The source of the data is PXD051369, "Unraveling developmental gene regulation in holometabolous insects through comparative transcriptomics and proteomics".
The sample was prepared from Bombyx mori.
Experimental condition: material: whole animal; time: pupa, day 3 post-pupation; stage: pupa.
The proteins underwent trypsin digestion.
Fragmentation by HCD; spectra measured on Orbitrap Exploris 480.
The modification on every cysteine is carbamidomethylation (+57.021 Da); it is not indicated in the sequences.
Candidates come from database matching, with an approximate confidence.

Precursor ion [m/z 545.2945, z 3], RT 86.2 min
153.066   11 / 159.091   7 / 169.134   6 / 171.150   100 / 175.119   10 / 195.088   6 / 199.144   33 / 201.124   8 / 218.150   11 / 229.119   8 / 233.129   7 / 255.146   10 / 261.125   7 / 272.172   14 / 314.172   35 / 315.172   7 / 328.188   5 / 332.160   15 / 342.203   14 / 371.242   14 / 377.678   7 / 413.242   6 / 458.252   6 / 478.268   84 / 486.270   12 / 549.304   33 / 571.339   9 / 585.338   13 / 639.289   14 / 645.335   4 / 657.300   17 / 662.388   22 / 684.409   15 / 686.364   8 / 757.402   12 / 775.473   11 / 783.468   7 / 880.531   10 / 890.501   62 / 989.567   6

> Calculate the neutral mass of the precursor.
1632.862 Da = 3 × (m/z − 1.00728).

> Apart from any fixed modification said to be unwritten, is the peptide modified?
Negative.

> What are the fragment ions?
175.119 [y(1) +R], 272.172 [y(2) +P], 371.242 [y(3) +V], 486.270 [y(4) +D], 585.338 [y(5) +V], 684.409 [y(6) +V], 783.468 [y(7) +V], 880.531 [y(8) +P], 195.088 [b(2) +GH], 657.300 [b(6)], 377.678 [b(7) 2+ +P], 255.146 [y(2)-NH3], 639.289 [b(6)-H2O], 332.160 [FSP internal], 413.242 [VVVD internal]

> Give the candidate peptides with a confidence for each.
* GHVEFSPPVVVDVPR | almost certain
Probable second peptide in the scan: VVDLLAPYAK, 2+, precursor 544.82. Ions: 199.144 [b(2)], 218.150 [y(2)], 314.172 [b(3)], 478.268 [y(4)], 549.304 [y(5)], 662.388 [y(6)], 775.473 [y(7)], 890.501 [y(8)], 989.567 [y(9)]